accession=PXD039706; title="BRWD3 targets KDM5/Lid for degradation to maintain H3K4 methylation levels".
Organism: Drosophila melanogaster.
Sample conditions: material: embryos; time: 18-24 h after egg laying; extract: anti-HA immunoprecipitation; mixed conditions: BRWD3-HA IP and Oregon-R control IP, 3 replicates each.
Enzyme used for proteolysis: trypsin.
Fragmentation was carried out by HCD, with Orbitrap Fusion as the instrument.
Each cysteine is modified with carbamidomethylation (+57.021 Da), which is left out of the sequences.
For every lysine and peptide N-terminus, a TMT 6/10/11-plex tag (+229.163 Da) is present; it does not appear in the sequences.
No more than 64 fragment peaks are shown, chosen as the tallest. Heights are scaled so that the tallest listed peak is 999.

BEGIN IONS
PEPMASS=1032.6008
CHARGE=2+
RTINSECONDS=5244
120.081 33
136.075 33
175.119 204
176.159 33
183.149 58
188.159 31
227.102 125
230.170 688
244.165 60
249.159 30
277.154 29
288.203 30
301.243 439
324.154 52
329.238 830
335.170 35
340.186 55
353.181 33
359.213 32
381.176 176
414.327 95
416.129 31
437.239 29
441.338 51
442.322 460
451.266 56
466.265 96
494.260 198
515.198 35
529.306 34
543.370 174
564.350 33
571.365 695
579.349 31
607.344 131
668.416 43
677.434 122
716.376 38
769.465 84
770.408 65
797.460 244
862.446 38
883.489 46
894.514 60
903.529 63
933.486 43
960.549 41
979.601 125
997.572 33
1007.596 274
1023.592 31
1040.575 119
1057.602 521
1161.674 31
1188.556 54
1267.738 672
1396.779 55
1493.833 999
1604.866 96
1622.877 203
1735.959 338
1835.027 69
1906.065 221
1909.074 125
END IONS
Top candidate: VIEPEPIPGPEIIYLR
Reliability: almost certain
Chemical formula: C95[13C]4H159N20[15N]O26 | Theoretical neutral mass: 2063.1870 Da | Share of listed intensity explained: 87% | Source protein: Titin (sls, Q9I7U4) | Species: Drosophila melanogaster | Residues the ladder does not order: P10-E11
Peak assignments: 136.08 [imm. Y]; 175.12 [y1]; 227.10 [internal-EP]; 230.17 [tag ion]; 249.16 [internal-IY-CO]; 277.15 [internal-IY]; 288.20 [y2]; 301.24 [a1]; 324.15 [internal-PEP]; 329.24 [b1]; 340.19 [internal-IEP]; 381.18 [internal-PGPE]; 414.33 [a2]; 437.24 [internal-PEPI]; 442.32 [b2]; 451.27 [y3]; 494.26 [internal-PGPEI]; 529.31 [y9²⁺]; 543.37 [a3]; 564.35 [y4]; 571.37 [b3]; 607.34 [internal-PGPEII]; 668.42 [b4]; 677.43 [y5]; 769.47 [a5]; 797.46 [b5]; 894.51 [b6]; 903.53 [y7]; 960.55 [y8]; 979.60 [a7]; 1007.60 [b7]; 1023.59 [precursor-H2O²⁺]; 1040.58 [y9-NH3]; 1057.60 [y9]; 1161.67 [b9]; 1267.74 [y11]; 1396.78 [y12]; 1493.83 [y13]; 1604.87 [y14-H2O]; 1622.88 [y14]; 1735.96 [y15]